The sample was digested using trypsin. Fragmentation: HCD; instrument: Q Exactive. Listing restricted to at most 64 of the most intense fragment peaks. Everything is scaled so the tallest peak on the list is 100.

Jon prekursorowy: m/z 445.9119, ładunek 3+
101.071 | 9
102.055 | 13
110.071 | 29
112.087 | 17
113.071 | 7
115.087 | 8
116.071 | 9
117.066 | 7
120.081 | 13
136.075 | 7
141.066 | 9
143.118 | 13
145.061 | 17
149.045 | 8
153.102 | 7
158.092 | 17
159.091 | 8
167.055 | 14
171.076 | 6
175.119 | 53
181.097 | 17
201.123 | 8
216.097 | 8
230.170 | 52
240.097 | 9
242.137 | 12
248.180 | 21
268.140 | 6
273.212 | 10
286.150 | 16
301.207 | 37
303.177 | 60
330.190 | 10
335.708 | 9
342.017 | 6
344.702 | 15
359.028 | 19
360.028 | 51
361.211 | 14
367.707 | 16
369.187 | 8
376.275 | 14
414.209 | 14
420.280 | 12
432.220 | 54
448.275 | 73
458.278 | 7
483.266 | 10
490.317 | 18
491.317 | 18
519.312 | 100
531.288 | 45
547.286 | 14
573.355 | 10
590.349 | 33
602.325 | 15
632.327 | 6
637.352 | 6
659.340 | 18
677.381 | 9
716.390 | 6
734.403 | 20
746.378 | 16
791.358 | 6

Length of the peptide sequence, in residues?
Its length is 11 residues.

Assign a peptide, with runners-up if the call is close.
1. (+229.16)-AFAASGAVEQR: near certain, 99%

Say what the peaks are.
519.312 [b3]; 448.275 [b2]; 303.177 [y2]; 432.220 [y3]; 175.119 [y1]; 230.170 [whole tag]; 531.288 [y4]; 301.207 [b1]; 590.349 [b4]; 734.403 [b6]; 659.340 [y6]; 491.317 [a3]; 158.092 [y1-NH3]; 112.087 [immonium R-NH3]; 145.061 [internal SG]; 286.150 [y2-NH3]; 746.378 [y7]; 602.325 [y5]; 414.209 [y3-H2O]; 102.055 [immonium E]; 120.081 [immonium F]; 420.280 [a2]; 273.212 [a1]; 101.071 [immonium Q]; 677.381 [b5]; 216.097 [internal ASG]; 117.066 [internal SG-CO]; 716.390 [b6-H2O]

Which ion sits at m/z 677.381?
m/z 677.381 is assigned as b5, that is, the first 5 residues (AFAAS), charge 1+.

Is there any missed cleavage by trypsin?
No site was missed.